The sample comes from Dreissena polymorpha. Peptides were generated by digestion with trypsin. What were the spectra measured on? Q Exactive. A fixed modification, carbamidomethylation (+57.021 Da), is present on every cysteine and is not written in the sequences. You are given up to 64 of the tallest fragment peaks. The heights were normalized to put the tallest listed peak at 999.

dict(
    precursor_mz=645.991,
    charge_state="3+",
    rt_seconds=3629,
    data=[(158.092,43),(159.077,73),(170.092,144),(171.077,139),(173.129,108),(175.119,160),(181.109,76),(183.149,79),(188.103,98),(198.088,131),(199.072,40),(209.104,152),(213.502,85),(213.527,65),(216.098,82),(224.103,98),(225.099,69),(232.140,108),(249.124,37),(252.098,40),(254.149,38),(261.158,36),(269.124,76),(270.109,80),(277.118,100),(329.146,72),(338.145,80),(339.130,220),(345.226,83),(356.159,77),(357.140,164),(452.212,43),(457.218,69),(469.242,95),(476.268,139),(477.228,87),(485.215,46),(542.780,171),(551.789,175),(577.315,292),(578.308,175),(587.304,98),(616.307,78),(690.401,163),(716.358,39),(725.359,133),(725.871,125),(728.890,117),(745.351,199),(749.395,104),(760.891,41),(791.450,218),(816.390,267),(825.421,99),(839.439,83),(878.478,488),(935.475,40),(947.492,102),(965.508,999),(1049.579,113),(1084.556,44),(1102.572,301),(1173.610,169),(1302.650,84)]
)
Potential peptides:
- QSASLFEAHSSTLTMIGR (near certain, 99%)
Formula: C82H134N24O28S; Calculated mass: 1934.9520 Da; Explained intensity: 78%; Bonds covered: 15 of 17; Organism: Dreissena polymorpha; Precursor neutral mass: 1934.951 Da
Interpreted peaks: 965.508 [y9] | 878.478 [y8] | 1102.572 [y10] | 577.315 [y5] | 816.390 [b8-H2O] | 791.450 [y7] | 745.351 [b7-H2O] | 551.789 [y10²⁺] | 578.308 [y11-H2O²⁺] | 542.780 [y10-H2O²⁺] | 1173.610 [y11] | 357.140 [b4-NH3] | 690.401 [y6] | 175.119 [y1] | 209.104 [internal AH] | 476.268 [y4] | 725.359 [y13²⁺] | 198.088 [b2-H2O] | 232.140 [y2] | 947.492 [y9-H2O] | 277.118 [internal FE] | 825.421 [y15²⁺] | 188.103 [a2] | 587.304 [y11²⁺] | 469.242 [b5-H2O] | 477.228 [b9-H2O²⁺] | 1302.650 [y12] | 345.226 [y3] | 216.098 [b2] | 270.109 [b3-NH3] | 338.145 [internal EAH] | 616.307 [b6-H2O] | 356.159 [b4-H2O] | 269.124 [b3-H2O] | 181.109 [internal AH-CO] | 159.077 [internal SA] | 225.099 [internal HS] | 485.215 [internal FEAH] | 1084.556 [y10-H2O] | 158.092 [y1-NH3] | 199.072 [b2-NH3] | 716.358 [y13-H2O²⁺] | 249.124 [internal FE-CO] | 261.158 [internal LF]